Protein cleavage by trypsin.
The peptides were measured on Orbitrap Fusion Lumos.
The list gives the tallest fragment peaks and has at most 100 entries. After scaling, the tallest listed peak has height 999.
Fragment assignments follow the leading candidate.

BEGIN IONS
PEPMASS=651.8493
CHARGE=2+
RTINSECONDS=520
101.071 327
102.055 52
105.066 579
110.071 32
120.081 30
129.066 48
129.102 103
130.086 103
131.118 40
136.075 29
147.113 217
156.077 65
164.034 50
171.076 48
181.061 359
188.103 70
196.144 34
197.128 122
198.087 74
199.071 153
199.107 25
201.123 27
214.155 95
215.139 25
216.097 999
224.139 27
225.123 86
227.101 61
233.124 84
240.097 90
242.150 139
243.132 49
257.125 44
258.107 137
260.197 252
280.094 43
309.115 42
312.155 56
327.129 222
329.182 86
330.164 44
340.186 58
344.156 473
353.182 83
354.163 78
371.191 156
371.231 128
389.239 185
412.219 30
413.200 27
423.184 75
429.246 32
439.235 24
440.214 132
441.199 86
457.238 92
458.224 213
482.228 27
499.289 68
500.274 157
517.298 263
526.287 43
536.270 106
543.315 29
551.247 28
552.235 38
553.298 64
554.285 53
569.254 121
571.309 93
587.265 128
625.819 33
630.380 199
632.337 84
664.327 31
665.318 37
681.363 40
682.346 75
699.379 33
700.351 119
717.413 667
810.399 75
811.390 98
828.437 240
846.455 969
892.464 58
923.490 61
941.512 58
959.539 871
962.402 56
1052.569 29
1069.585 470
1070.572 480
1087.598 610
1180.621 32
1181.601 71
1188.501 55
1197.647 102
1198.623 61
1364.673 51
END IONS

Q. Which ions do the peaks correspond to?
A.
147.113: y1
260.197: y2
389.239: y3
517.298: y4
630.380: y5
717.413: y6
846.455: y7
959.539: y8
1087.598: y9
216.097: b2
344.156: b3
457.238: b4
129.102: y1-H2O
130.086: y1-NH3
371.231: y3-H2O
499.289: y4-H2O
500.274: y4-NH3
828.437: y7-H2O
1069.585: y9-H2O
1070.572: y9-NH3
1197.647: y10-H2O
1198.623: y10-NH3
198.087: b2-H2O
199.071: b2-NH3
327.129: b3-NH3
440.214: b4-NH3
569.254: b5-NH3
188.103: a2
429.246: a4
201.123: SL internal
214.155: QL-CO internal
215.139: LE-CO internal
225.123: LE-H2O internal
240.097: QE-H2O internal
242.150: QL internal
243.132: LE internal
257.125: QQ internal
258.107: QE internal
312.155: LES-H2O internal
329.182: SLQ internal
330.164: LES internal
353.182: QLE-H2O internal
371.191: QLE internal
458.224: QLES internal
101.071: imm Q
102.055: imm E

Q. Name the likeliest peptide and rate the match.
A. SQQLESLQEIK
Probability correct: 99%
Runners-up: none

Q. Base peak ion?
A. The annotation at m/z 216.097 is b2, which stands for the first 2 residues (SQ), charge 1+.

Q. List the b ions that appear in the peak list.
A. b2, b3 and b4.

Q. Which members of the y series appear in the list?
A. y1, y2, y3, y4, y5, y6, y7, y8 and y9.

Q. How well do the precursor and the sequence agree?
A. Error +1.0 ppm vs. calculated m/z 651.8486.